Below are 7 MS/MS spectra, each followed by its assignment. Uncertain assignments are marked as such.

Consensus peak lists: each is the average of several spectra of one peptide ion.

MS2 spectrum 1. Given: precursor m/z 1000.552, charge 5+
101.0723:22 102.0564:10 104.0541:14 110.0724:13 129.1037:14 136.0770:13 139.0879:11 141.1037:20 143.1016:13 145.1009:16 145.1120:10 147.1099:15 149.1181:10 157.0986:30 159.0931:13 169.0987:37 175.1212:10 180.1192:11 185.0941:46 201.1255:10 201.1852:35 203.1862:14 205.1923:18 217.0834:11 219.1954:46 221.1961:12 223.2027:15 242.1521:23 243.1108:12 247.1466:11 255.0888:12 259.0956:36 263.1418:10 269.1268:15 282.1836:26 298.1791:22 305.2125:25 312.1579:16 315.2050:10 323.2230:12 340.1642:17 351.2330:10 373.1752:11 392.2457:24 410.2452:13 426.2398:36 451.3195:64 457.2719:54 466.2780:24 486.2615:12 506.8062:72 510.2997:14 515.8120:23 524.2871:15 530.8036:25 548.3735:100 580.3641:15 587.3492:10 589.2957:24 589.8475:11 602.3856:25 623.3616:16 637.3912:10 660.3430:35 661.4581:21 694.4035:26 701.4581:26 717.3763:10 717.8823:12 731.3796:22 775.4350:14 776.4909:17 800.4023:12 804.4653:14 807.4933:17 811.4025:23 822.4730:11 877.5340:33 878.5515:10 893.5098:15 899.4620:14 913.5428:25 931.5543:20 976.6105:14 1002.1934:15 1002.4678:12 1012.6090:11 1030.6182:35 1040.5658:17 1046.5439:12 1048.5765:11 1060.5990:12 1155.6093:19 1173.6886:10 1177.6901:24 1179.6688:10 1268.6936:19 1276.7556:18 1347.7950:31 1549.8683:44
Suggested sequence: [iTRAQ8plex]-SPLVETVFVAPGNAGTALEPALQNVAIGVTDIPALLDFAQNEK[iTRAQ8plex] (0.90)
PTMs: an iTRAQ 8-plex tag on the N-terminus and an iTRAQ 8-plex tag on K43; Explained intensity: 35%
Ions assigned: 101.0723 immonium Q; 102.0564 immonium E; 242.1521 internal AIG; 243.1108 internal GNA; 269.1268 internal PGN; 282.1836 internal PAL; 305.2125 tag ion; 340.1642 internal APGN; 373.1752 internal GVTD; 392.2457 b1; 410.2452 internal PALQ; 451.3195 y1; 510.2997 internal PALLD; 524.2871 internal PALQN; 580.3641 y2; 602.3856 b3; 623.3616 internal PALQNV; 694.4035 y3; 701.4581 b4; 775.4350 y11(2+); 804.4653 y4-H2O; 822.4730 y4; 893.5098 y5; 913.5428 b6-H2O; 931.5543 b6; 1012.6090 b7-H2O; 1030.6182 b7; 1040.5658 y6; 1155.6093 y7; 1177.6901 b8; 1268.6936 y8; 1276.7556 b9; 1347.7950 b10; 1549.8683 y11

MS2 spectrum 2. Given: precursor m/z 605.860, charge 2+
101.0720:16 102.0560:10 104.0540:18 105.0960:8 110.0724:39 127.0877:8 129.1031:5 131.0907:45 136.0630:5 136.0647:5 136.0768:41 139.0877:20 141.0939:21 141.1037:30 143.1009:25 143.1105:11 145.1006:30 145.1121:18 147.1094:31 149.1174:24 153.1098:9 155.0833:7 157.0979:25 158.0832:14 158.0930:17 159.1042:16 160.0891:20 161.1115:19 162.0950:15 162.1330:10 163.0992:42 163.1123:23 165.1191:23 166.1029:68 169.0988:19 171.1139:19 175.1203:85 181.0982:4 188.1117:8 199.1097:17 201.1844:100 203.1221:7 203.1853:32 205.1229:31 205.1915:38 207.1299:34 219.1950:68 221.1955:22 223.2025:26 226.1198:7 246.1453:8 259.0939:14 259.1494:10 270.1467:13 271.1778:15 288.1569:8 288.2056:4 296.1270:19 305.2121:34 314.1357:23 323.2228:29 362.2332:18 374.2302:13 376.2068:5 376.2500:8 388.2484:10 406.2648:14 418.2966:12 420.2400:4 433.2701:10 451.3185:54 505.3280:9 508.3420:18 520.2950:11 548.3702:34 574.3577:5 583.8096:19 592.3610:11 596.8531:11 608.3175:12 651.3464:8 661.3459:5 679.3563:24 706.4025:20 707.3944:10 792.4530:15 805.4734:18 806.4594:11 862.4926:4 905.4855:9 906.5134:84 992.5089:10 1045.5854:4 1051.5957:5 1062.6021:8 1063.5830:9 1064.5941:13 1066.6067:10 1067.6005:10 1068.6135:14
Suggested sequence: [iTRAQ8plex]-TVSVTMIR (0.90)
PTMs: an iTRAQ 8-plex tag on the N-terminus; Explained intensity: 15%
Ions assigned: 104.0540 immonium M; 158.0930 y1-NH3; 175.1203 y1; 271.1778 y2-NH3; 288.2056 y2; 305.2121 tag ion; 406.2648 b1; 505.3280 b2; 520.2950 y4; 574.3577 b3-H2O; 592.3610 b3; 596.8531 precursor-H2O(2+); 706.4025 y6; 707.3944 y6+i; 792.4530 b5; 805.4734 y7; 905.4855 b6-H2O

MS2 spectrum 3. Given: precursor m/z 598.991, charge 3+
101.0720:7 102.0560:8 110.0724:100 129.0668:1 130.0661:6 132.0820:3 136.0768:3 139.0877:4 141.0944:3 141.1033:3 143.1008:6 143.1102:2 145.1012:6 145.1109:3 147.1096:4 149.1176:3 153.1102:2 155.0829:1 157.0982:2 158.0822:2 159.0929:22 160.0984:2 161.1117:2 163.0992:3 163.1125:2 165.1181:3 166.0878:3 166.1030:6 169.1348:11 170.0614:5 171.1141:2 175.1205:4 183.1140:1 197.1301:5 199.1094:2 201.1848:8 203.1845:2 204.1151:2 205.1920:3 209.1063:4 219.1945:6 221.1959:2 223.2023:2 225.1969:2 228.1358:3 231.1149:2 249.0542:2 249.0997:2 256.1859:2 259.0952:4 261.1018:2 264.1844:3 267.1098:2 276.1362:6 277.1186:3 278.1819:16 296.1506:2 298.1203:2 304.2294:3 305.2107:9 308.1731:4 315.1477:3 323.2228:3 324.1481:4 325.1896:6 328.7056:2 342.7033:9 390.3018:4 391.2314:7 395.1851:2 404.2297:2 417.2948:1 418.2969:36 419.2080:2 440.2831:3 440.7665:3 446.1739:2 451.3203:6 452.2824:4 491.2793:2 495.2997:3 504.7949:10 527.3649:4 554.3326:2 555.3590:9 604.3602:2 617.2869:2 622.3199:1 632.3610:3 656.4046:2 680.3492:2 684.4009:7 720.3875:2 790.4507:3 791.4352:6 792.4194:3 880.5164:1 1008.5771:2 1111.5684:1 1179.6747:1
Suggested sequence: [iTRAQ8plex]-LHEPVQVAHWQF (0.99)
PTMs: an iTRAQ 8-plex tag on the N-terminus; Explained intensity: 65%
Ions assigned: 101.0720 immonium Q; 102.0560 immonium E; 110.0724 immonium H; 159.0929 immonium W; 160.0984 immonium W+i; 166.0878 y1; 169.1348 internal PV-CO; 171.1141 internal VA; 197.1301 internal PV; 209.1063 internal AH; 228.1358 internal VQ; 249.0997 internal HE-H2O; 267.1098 internal HE; 276.1362 y2-H2O; 277.1186 y2-NH3; 278.1819 b2(2+); 296.1506 internal HW-CO; 305.2107 tag ion; 308.1731 internal VAH; 315.1477 internal WQ; 324.1481 internal HW; 325.1896 internal PVQ; 342.7033 b3(2+); 390.3018 a1; 391.2314 b4(2+); 395.1851 internal AHW; 418.2969 b1; 440.7665 b5(2+); 495.2997 internal PVQVA; 504.7949 b6(2+); 527.3649 a2; 554.3326 b7(2+); 555.3590 b2; 617.2869 y4; 632.3610 internal PVQVAH; 656.4046 a3; 684.4009 b3; 880.5164 b5; 1008.5771 b6; 1111.5684 y9

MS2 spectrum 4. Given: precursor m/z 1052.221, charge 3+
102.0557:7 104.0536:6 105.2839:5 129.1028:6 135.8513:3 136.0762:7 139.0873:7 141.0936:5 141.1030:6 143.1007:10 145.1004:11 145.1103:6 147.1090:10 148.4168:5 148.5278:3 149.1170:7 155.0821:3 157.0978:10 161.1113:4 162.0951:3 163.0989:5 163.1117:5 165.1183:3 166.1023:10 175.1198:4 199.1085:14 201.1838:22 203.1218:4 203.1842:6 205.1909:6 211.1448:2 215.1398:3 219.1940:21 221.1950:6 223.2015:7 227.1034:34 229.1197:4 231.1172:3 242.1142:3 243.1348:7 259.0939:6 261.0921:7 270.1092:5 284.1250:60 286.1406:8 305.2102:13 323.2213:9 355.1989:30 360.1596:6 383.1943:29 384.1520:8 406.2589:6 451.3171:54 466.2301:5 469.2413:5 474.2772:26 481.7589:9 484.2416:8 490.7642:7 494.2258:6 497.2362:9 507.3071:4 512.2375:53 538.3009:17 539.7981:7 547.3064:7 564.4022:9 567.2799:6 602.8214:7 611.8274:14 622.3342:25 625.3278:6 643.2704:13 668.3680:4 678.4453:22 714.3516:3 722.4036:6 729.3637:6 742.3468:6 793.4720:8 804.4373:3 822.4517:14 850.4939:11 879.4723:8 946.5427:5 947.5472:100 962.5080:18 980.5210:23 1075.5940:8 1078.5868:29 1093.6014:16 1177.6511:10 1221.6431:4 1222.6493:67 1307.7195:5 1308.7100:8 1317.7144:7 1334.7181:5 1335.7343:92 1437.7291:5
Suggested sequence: [iTRAQ8plex]-TTDVTGTIELPEGVEMVMPGDNIK[iTRAQ8plex] (0.99)
PTMs: an iTRAQ 8-plex tag on the N-terminus and an iTRAQ 8-plex tag on K24; Explained intensity: 71%
Ions assigned: 102.0557 immonium E; 104.0536 immonium M; 129.1028 internal GV-CO; 155.0821 internal PG; 157.0978 internal GV; 199.1085 internal PE-CO; 203.1218 internal MV-CO; 211.1448 internal LP; 215.1398 internal TI; 227.1034 internal PE; 229.1197 internal VE; 231.1172 internal MV; 243.1348 internal IE; 261.0921 internal EM; 270.1092 internal PGD; 284.1250 internal PEG; 286.1406 internal EGV; 305.2102 tag ion; 360.1596 internal VEM; 383.1943 internal PEGV; 384.1520 internal PGDN; 406.2589 b1; 451.3171 y1; 474.2772 y6(2+); 497.2362 internal PGDNI; 507.3071 b2; 512.2375 internal PEGVE; 539.7981 y7(2+); 564.4022 y2; 622.3342 b3; 643.2704 internal PEGVEM; 678.4453 y3; 793.4720 y4; 804.4373 b5-H2O; 822.4517 b5; 850.4939 y5; 879.4723 b6; 947.5472 y6; 962.5080 b7-H2O; 980.5210 b7; 1075.5940 b8-H2O; 1078.5868 y7; 1093.6014 b8; 1177.6511 y8; 1222.6493 b9; 1307.7195 a10; 1308.7100 a10+i; 1317.7144 b10-H2O; 1335.7343 b10; 1437.7291 y10

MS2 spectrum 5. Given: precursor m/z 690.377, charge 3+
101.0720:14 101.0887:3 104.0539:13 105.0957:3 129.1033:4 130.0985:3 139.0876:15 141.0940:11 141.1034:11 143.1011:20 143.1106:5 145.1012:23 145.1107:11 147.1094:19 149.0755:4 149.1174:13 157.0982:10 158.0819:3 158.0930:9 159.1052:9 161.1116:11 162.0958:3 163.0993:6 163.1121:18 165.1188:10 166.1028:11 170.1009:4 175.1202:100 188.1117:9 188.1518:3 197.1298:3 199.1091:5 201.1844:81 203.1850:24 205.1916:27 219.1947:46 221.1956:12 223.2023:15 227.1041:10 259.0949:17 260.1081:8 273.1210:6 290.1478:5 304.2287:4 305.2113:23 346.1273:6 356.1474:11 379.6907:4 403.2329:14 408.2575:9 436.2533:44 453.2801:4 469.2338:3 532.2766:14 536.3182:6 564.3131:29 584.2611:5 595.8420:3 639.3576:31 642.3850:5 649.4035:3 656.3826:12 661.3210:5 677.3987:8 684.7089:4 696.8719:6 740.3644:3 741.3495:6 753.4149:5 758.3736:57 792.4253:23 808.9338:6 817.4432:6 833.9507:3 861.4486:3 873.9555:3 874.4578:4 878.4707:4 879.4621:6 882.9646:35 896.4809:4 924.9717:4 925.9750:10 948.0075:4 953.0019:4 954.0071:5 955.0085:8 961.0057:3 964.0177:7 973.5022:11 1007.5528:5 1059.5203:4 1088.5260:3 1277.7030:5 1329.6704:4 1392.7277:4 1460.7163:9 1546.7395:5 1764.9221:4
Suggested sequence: [iTRAQ8plex]-MQIDSK[iTRAQ8plex]PEELDR (0.99)
PTMs: an iTRAQ 8-plex tag on the N-terminus and an iTRAQ 8-plex tag on K6; Explained intensity: 44%
Ions assigned: 101.0720 immonium Q; 104.0539 immonium M; 158.0930 y1-NH3; 175.1202 y1; 273.1210 y2-NH3; 290.1478 y2; 305.2113 tag ion; 356.1474 internal PEE; 379.6907 y6(2+); 403.2329 y3; 408.2575 a1; 436.2533 b1; 469.2338 internal PEEL; 532.2766 y4; 536.3182 a2; 564.3131 b2; 584.2611 internal PEELD; 595.8420 y7(2+); 639.3576 y8(2+); 649.4035 a3; 656.3826 b6(2+); 661.3210 y5; 677.3987 b3; 684.7089 precursor-NH3(3+); 696.8719 y9(2+); 740.3644 y6-H2O; 741.3495 y6-NH3; 753.4149 y10(2+); 758.3736 y6; 792.4253 b4; 808.9338 y11-NH3(2+); 817.4432 y11(2+); 833.9507 b9(2+); 861.4486 b5-H2O; 879.4621 b5; 948.0075 b11(2+); 1277.7030 y8; 1392.7277 y9

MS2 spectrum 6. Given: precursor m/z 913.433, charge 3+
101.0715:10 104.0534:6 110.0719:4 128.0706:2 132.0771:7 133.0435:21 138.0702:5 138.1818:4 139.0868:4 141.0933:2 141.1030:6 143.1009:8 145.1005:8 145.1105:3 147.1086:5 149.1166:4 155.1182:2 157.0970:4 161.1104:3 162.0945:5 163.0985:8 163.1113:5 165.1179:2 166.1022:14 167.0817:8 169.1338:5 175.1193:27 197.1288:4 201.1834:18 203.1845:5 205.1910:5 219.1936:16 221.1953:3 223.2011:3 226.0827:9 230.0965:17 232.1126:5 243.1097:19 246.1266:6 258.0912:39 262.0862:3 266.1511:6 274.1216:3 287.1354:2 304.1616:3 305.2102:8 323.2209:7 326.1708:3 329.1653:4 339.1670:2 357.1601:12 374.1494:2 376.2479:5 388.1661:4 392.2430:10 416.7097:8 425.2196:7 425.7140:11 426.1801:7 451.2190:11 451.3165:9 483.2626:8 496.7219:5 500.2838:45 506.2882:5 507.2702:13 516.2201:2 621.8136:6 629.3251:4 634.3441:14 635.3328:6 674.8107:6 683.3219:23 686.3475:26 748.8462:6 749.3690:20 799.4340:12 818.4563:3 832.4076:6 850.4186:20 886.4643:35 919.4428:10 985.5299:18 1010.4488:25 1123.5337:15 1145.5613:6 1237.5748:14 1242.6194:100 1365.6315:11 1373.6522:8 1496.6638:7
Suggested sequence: [iTRAQ8plex]-SNQN[Deamidated]TC[Carbamidomethyl]INQMPC[Carbamidomethyl]VSLGEPVER (0.60); else [iTRAQ8plex]-SN[Deamidated]QNTC[Carbamidomethyl]INQMPC[Carbamidomethyl]VSLGEPVER (0.35)
Ions assigned (top candidate): 101.0715 immonium Q; 104.0534 immonium M; 133.0435 immonium C(cam); 169.1338 internal PV-CO; 175.1193 y1; 197.1288 internal PV; 230.0965 internal PC[Carbamidomethyl]-CO; 243.1097 internal NQ; 246.1266 internal C[Carbamidomethyl]I-CO; 258.0912 internal PC[Carbamidomethyl]; 262.0862 internal TC[Carbamidomethyl]; 274.1216 internal C[Carbamidomethyl]I; 287.1354 y2-NH3; 304.1616 y2; 305.2102 tag ion; 326.1708 internal EPV; 357.1601 internal QMP; 374.1494 internal NQM; 388.1661 internal C[Carbamidomethyl]IN; 392.2430 b1; 483.2626 y4-NH3; 500.2838 y4; 506.2882 b2; 516.2201 internal C[Carbamidomethyl]INQ; 621.8136 y11(2+); 629.3251 y5; 634.3441 b3; 686.3475 y6; 749.3690 b4; 799.4340 y7; 832.4076 b5-H2O; 850.4186 b5; 886.4643 y8; 985.5299 y9; 1010.4488 b6; 1123.5337 b7; 1145.5613 y10; 1237.5748 b8; 1242.6194 y11; 1365.6315 b9; 1373.6522 y12; 1496.6638 b10

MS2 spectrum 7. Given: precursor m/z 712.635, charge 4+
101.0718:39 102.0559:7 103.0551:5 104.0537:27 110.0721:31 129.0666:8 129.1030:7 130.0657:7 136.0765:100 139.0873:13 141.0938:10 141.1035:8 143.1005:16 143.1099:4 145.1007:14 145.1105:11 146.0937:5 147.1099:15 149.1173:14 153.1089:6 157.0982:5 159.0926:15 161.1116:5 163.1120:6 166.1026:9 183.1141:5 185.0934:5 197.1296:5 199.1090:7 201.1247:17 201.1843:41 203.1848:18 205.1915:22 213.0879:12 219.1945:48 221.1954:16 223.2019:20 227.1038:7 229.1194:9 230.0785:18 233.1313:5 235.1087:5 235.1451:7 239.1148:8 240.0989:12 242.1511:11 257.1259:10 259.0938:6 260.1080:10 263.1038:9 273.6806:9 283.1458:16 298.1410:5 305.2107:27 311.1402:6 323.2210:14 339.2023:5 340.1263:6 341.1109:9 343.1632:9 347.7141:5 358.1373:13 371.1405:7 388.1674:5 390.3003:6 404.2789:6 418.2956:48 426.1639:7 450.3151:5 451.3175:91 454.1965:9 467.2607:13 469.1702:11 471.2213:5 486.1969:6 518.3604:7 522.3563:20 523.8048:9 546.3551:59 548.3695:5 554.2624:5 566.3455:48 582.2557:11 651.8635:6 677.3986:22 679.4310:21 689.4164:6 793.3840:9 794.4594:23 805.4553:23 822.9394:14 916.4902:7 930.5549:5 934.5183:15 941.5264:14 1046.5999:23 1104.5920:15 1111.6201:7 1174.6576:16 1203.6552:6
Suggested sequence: [iTRAQ8plex]-LQMQQLQQN[Deamidated]NIVYFDLDK[iTRAQ8plex] (0.55); else [iTRAQ8plex]-LQMQQLQQNN[Deamidated]IVYFDLDK[iTRAQ8plex] (0.45)
Ions assigned (top candidate): 101.0718 immonium Q; 104.0537 immonium M; 136.0765 immonium Y; 305.2107 tag ion; 343.1632 internal N[Deamidated]NI; 358.1373 internal QN[Deamidated]N; 388.1674 internal QMQ; 390.3003 a1; 418.2956 b1; 426.1639 internal YFD; 451.3175 y1; 471.2213 internal QN[Deamidated]NI; 486.1969 internal QQN[Deamidated]N; 518.3604 a2; 546.3551 b2; 566.3455 y2; 677.3986 b3; 679.4310 y3; 794.4594 y4; 805.4553 b4; 916.4902 b5-NH3; 941.5264 y5; 1046.5999 b6; 1104.5920 y6; 1174.6576 b7; 1203.6552 y7

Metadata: Sample: Escherichia coli. How were the ions fragmented? By HCD.